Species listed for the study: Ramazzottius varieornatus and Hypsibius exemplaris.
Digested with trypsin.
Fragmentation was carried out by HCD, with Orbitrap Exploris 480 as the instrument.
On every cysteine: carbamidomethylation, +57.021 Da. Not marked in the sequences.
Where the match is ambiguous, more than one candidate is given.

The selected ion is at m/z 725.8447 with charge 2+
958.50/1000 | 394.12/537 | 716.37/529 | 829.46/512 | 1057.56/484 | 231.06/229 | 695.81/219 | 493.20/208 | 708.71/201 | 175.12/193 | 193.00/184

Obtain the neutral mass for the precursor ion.
With 1.00728 as the proton mass, (m/z − 1.00728) × 2 = 1449.675 Da.

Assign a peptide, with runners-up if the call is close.
DDYVEINAENLR, almost certain, 99%

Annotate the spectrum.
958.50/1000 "y8" | 394.12/537 "b3" | 716.37/529 "y6" | 829.46/512 "y7" | 1057.56/484 "y9" | 231.06/229 "b2" | 695.81/219 "unknown" | 493.20/208 "b4" | 708.71/201 "unknown" | 175.12/193 "y1" | 193.00/184 "unknown"